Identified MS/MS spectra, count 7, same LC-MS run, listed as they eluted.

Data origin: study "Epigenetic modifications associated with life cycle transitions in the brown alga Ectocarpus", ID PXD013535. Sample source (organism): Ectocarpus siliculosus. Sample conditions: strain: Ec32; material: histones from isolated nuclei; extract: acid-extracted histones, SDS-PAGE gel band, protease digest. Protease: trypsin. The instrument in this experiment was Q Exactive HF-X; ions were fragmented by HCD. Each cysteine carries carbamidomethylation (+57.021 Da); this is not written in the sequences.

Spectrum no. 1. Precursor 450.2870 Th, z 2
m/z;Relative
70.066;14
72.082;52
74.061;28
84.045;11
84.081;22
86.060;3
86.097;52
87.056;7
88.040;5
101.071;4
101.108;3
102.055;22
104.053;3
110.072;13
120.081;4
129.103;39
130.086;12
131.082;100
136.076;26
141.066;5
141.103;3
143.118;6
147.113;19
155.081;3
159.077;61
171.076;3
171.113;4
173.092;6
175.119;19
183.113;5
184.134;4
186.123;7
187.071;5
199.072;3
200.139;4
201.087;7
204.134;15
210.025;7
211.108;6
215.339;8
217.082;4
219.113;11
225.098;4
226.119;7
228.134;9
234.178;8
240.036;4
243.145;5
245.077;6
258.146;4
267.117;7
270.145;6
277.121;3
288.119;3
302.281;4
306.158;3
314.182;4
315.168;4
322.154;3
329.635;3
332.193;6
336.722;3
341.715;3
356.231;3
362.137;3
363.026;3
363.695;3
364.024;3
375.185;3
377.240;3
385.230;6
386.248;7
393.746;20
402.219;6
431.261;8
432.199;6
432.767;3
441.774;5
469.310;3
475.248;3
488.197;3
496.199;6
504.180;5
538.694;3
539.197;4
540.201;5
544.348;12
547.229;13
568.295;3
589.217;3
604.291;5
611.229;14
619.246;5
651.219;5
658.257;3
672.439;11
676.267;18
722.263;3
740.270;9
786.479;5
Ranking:
  INKLVQGK, 0.99
Mods: none
Elemental formula: C40H74N12O11
Calculated monoisotopic mass: 898.5600 Da
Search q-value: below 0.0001
Protein match: peptidylprolyl isomerase (Esi_0187_0002, D7FP62)
Protein's organism: Ectocarpus siliculosus
Residues the ladder does not order: none
Ion assignments:
ion	m/z
immonium V	72.082
immonium L/I	86.097
y1-H2O	129.103
immonium K-NH3	84.081
y7 2+	393.746
y1	147.113
y2	204.134
y5	544.348
y1-NH3	130.086
immonium Q-NH3	84.045
y6	672.439
b2	228.134
y4	431.261
y2-H2O	186.123
immonium N	87.056
b2-NH3	211.108
y3	332.193
y7-NH3 2+	385.230
precursor-NH3 2+	441.774
y7	786.479
y3-H2O	314.182
y3-NH3	315.168
a2	200.139
immonium Q	101.071
b3	356.231
y6 2+	336.722
b7 2+	377.240
immonium K	101.108
b4	469.310

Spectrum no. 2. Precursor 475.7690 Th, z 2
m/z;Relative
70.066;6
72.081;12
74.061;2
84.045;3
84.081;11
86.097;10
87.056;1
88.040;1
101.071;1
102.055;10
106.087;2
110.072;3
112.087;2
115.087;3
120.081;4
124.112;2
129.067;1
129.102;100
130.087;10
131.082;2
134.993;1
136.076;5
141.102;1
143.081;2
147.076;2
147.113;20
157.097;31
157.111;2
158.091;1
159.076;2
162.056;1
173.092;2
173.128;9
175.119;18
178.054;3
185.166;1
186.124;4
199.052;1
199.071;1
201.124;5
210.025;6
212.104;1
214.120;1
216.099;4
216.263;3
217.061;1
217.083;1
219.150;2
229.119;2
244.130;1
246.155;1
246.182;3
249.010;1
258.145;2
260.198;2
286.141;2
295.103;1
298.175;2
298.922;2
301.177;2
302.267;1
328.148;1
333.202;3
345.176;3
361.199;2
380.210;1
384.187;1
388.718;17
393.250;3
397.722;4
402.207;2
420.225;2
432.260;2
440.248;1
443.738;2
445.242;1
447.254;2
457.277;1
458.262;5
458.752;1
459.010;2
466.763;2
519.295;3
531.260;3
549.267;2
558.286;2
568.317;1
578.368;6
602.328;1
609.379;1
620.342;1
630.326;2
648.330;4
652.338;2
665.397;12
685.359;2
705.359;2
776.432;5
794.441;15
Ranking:
  GVESGKFVK, 0.99
Mods: none
Elemental formula: C43H71N11O13
Calculated monoisotopic mass: 949.5233 Da
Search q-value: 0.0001
Residues the ladder does not order: G5-K6
Ion assignments:
ion	m/z
a2	129.102
b2	157.097
y1	147.113
y7-H2O 2+	388.718
y7	794.441
y6	665.397
immonium V	72.081
immonium K-NH3	84.081
immonium E	102.055
y1-NH3	130.087
y5	578.368
int. VE-CO	201.124
y7-H2O	776.432
immonium F	120.081
y7 2+	397.722
int. GK	186.124
y3	393.250
y6 2+	333.202
immonium E-H2O	84.045
y2	246.182
int. VE	229.119
b3	286.141
precursor-H2O 2+	466.763
int. SGKF	420.225
y8 2+	447.254
b7	705.359
a3	258.145
int. GKFV	432.260
b6	558.286
int. ES-H2O	199.071
int. ES	217.083

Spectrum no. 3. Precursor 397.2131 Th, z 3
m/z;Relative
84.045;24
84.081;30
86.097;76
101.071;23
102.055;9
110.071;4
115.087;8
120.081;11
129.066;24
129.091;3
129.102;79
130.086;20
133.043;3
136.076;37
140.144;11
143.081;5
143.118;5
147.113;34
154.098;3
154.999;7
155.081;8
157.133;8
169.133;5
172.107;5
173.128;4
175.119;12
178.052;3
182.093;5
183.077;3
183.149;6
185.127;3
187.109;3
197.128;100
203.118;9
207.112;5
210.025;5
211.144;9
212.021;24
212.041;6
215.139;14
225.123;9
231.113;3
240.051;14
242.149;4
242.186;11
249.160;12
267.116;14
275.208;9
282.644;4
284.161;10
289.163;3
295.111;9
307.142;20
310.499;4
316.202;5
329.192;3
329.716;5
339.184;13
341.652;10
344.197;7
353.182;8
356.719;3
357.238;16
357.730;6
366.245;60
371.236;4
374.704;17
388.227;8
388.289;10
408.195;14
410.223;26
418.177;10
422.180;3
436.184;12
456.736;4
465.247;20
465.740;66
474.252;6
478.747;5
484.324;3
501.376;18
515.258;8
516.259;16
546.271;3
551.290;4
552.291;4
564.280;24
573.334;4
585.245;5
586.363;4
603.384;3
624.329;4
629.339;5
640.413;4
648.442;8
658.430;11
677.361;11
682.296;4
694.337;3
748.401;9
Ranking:
  EIQAALKECK, 0.99
Mods: only the fixed ones
Elemental formula: C50H88N14O17S
Calculated monoisotopic mass: 1188.6173 Da
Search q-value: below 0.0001
Protein match: Phosphoglycerate kinase (Esi_0151_0005, D8LFP9)
Protein's organism: Ectocarpus siliculosus
Residues the ladder does not order: E1-I2
Ion assignments:
ion	m/z
y1-H2O	129.102
immonium L/I	86.097
y8-NH3 2+	465.740
y1	147.113
immonium K-NH3	84.081
y7 2+	410.223
y4	564.280
immonium E-H2O	84.045
immonium Q	101.071
y8-H2O 2+	465.247
y2	307.142
y1-NH3	130.086
y6 2+	374.704
a2	215.139
y5 2+	339.184
y3	436.184
y5	677.361
y3-H2O	418.177
b2-H2O	225.123
a1	102.055
y6	748.401
b3-H2O	353.182
y8 2+	474.252
y4 2+	282.644
y4-H2O	546.271
immonium C(cam)	133.043

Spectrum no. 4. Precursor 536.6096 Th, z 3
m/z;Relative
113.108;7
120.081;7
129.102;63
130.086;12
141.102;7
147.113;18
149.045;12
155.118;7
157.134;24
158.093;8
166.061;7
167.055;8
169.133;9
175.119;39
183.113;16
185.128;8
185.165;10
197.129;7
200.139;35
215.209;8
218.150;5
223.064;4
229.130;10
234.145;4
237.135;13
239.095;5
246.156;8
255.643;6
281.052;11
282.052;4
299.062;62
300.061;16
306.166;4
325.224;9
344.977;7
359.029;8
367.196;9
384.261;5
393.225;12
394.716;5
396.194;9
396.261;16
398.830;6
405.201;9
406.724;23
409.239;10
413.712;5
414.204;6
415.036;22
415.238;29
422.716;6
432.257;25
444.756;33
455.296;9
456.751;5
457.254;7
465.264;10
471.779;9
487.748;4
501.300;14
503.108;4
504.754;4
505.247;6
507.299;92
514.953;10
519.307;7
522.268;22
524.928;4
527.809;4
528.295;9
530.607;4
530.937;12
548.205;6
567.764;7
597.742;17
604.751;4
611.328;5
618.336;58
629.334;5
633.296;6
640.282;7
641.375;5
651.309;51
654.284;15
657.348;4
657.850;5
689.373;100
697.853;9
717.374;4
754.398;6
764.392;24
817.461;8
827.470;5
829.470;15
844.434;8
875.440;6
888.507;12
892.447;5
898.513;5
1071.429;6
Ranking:
  GRDKATSQIEEFAR, 0.99
Mods: none
Elemental formula: C67H110N22O24
Calculated monoisotopic mass: 1606.8063 Da
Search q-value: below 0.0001
Protein match: Catalase (CAT, D7G1K9)
Protein's organism: Ectocarpus siliculosus
Residues the ladder does not order: G1-R2, D3-K4
Ion assignments:
ion	m/z
y5	651.309
y1	175.119
y6	764.392
y4	522.268
y3	393.225
precursor-NH3 3+	530.937
b4 2+	229.130
b5	528.295
y12 2+	697.853
y2	246.156
b8	844.434
y1-NH3	158.093
b4	457.254
y10-NH3 2+	567.764
immonium F	120.081
b8-NH3 2+	414.204
b5-H2O 2+	255.643
b8 2+	422.716
y7-NH3	875.440
y5-H2O	633.296
y4-NH3	505.247
b8-H2O 2+	413.712
b6-H2O	611.328
y7	892.447
b6	629.334
b6-H2O 2+	306.166
precursor-H2O 3+	530.607

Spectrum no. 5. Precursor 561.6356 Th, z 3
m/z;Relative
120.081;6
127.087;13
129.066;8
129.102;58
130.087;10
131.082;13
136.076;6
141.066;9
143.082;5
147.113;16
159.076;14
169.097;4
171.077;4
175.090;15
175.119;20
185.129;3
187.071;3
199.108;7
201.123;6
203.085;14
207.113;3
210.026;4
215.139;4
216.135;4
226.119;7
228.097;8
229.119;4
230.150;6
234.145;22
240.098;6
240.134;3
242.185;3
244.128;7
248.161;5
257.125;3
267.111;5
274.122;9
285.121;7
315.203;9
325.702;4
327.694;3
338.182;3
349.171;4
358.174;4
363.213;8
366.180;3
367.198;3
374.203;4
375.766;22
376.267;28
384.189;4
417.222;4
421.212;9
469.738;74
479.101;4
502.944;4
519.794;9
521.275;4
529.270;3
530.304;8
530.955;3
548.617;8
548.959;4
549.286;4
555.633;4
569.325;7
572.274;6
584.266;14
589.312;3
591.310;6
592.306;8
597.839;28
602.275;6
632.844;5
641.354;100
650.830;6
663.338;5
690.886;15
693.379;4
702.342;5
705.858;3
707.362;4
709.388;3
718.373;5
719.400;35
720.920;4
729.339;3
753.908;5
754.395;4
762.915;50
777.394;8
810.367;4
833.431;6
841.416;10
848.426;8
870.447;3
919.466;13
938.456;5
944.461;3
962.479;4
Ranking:
  GTSGVSGVVVDRGSLHR, 0.99
Mods: none
Elemental formula: C69H119N25O24
Calculated monoisotopic mass: 1681.8860 Da
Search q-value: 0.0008
Protein match: CBS domain-containing protein (Esi_0060_0117, D8LQV3)
Protein's organism: Ectocarpus siliculosus
Residues the ladder does not order: G1-T2, G7-V8, V9-D11, R12-H16
Ion assignments:
ion	m/z
y12 2+	641.354
y15 2+	762.915
y14 2+	719.400
y11 2+	597.839
y1	175.119
y13 2+	690.886
b2	159.076
a2	131.082
b2-H2O	141.066
y9 2+	519.794
y6 2+	363.213
b3-H2O	228.097
b4-H2O	285.121
int. SGV	244.128
int. SGV-H2O	226.119
y12-NH3 2+	632.844
y15-H2O 2+	753.908
b12-NH3 2+	549.286
y15-NH3 2+	754.395
b5-H2O	384.189
precursor-H2O 3+	555.633
int. SLH	338.182
Probably co-isolated: EQTKDPEKEVVEIENKDSK [z=4] - y1 147.113, y2 234.145, y3 349.171, y5 591.310, b5 602.275, y7 833.431, y8 962.479

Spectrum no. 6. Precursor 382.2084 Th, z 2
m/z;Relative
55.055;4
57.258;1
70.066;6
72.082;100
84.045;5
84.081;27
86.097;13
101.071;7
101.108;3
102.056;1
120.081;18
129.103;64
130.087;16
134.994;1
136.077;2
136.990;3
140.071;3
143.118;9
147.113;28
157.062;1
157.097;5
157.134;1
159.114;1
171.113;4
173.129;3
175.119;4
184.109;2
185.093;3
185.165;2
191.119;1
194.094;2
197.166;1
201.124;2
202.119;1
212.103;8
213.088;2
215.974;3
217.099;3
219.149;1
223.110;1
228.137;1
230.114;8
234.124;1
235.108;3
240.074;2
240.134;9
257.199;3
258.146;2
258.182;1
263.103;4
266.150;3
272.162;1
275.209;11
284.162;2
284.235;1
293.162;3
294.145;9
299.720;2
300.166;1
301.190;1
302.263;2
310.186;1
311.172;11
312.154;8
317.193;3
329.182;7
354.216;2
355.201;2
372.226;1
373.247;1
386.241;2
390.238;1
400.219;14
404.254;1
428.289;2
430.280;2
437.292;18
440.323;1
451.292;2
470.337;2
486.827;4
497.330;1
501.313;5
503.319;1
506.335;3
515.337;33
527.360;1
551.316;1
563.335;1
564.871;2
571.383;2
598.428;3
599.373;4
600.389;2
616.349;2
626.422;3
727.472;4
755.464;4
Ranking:
  FDAIAAR, 0.90
Mods: none
Elemental formula: C34H54N10O10
Calculated monoisotopic mass: 762.4024 Da
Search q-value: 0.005
Protein match: threonine--tRNA ligase (Esi_0152_0057, D8LFY0)
Protein's organism: Ectocarpus siliculosus
Residues the ladder does not order: none
Ion assignments:
ion	m/z
immonium F	120.081
immonium L/I	86.097
y5	501.313
b2	263.103
y1	175.119
a2	235.108
y3	317.193
y6	616.349
y4	430.280
y3-NH3	300.166

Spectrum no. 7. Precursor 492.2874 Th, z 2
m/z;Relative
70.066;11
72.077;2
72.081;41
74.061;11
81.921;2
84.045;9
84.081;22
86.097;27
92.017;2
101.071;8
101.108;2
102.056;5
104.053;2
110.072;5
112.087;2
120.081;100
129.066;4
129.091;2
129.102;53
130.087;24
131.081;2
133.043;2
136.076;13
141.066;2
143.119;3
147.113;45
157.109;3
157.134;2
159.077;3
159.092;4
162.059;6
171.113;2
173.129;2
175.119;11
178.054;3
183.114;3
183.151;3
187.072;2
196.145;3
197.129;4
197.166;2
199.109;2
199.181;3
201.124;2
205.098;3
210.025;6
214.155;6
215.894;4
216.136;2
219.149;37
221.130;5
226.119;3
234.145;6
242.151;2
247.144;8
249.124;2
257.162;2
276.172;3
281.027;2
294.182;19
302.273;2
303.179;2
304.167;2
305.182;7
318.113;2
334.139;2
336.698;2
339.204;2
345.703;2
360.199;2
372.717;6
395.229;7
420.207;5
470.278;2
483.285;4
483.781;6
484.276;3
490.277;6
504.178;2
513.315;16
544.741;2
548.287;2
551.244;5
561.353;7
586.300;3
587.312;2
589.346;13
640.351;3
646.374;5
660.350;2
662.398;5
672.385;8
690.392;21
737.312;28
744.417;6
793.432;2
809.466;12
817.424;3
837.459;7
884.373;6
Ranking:
  RLYGVTFK, 0.98
Mods: none
Elemental formula: C47H74N12O11
Calculated monoisotopic mass: 982.5600 Da
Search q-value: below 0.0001
Protein match: 60S ribosomal protein L31 (Esi_0141_0063, D8LF70)
Protein's organism: Ectocarpus siliculosus
Residues the ladder does not order: R1-G4
Ion assignments:
ion	m/z
immonium F	120.081
y1-H2O	129.102
y1	147.113
immonium V	72.081
immonium L/I	86.097
y1-NH3	130.087
immonium K-NH3	84.081
b6	690.392
y2	294.182
immonium Y	136.076
b5	589.346
a7	809.466
immonium T	74.061
b6-H2O	672.385
a5	561.353
b7	837.459
y3	395.229
b4	490.277
a6	662.398
int. TF-CO	221.130
precursor-H2O 2+	483.285
y2-H2O	276.172
int. VT-H2O	183.114
int. TF	249.124
b6 2+	345.703
immonium K	101.108
b6-H2O 2+	336.698
int. VT	201.124
int. VT-CO	173.129
immonium R-NH3	112.087
Probably co-isolated: VFGEMDASK [z=2] - y2 234.145, b2 247.144, b3 304.167, y3 305.182, y4 420.207, y7 737.312